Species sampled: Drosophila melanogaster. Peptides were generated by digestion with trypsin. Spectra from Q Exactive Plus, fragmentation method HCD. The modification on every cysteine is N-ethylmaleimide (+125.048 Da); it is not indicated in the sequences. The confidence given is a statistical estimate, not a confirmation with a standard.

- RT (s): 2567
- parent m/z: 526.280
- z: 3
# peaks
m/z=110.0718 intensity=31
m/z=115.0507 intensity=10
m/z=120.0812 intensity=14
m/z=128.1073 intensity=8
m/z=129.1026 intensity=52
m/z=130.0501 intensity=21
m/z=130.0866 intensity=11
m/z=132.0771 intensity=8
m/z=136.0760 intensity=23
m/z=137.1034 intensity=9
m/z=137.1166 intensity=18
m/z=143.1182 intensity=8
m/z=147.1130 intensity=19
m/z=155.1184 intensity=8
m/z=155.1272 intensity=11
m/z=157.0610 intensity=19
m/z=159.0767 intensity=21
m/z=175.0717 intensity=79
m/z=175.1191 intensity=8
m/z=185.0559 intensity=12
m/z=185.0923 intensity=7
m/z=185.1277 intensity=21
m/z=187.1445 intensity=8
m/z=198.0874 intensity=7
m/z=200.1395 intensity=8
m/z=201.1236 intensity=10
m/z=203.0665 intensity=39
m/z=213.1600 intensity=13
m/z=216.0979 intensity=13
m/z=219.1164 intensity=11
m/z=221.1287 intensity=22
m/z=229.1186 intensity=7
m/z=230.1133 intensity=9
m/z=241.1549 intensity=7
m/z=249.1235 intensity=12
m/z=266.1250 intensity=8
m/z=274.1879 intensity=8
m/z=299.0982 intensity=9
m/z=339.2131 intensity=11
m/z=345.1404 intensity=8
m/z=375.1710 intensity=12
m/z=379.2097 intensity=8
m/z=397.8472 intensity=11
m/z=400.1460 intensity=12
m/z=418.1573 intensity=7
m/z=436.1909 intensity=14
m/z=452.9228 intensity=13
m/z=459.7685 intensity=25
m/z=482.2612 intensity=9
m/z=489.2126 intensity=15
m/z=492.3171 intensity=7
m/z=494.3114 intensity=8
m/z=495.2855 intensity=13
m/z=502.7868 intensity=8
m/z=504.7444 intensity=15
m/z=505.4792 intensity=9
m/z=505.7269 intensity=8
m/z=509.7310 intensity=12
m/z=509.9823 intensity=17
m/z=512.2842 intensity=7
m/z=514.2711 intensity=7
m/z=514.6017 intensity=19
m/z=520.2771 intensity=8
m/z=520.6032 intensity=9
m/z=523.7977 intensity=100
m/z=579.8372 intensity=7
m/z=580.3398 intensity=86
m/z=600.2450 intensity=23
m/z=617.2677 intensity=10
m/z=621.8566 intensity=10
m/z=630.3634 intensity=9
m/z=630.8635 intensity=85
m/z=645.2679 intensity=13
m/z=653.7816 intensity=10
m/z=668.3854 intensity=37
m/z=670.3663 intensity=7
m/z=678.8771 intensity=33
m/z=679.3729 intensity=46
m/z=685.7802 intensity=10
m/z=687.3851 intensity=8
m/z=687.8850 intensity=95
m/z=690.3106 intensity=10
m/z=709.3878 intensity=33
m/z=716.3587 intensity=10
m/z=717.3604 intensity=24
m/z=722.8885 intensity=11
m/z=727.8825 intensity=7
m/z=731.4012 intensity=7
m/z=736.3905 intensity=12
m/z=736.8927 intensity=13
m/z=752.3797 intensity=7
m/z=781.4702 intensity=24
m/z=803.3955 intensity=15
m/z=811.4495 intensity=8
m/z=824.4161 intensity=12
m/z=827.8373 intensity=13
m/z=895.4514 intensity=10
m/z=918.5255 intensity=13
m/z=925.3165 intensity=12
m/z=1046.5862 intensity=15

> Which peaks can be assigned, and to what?
110.0718	Imm-H
136.0760	Imm-Y
137.1166	y1-H2O+
155.1272	y1+
175.0717	a2+
185.0559	b2-H2O+
185.0923	internal PS
198.0874	internal NT-H2O
203.0665	b2+
216.0979	internal NT
266.1250	internal GAH
299.0982	b3-H2O+
339.2131	y3+
379.2097	internal LGAH
400.1460	b4-H2O+
418.1573	b4+
459.7685	y7++
495.2855	y8++
520.2771	p-H2O+++
520.6032	p-NH3+++
523.7977	y9++
580.3398	y10++
621.8566	y11-H2O++
630.8635	y11++
668.3854	y5+
678.8771	y12-H2O++
679.3729	y12-NH3++
687.8850	y12++
722.8885	y13-NH3++
731.4012	y13++
781.4702	y6+
918.5255	y7+
1046.5862	y9+

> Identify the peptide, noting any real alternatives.
DSNTLGAHIYR(+10)PSK(+8)
Confidence: confident, 99%

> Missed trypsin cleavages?
Missed sites: 0.

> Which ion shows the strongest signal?
The peak at m/z 523.7977 is assigned to y9++, which represents the last 9 residues (GAHIYRPSK), charge 2+.

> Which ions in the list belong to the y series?
y1, y3, y5, y6, y7, y8, y9, y10, y11, y12 and y13.

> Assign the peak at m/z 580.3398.
m/z 580.3398 = y10++; the last 10 residues (LGAHIYRPSK), charge 2+.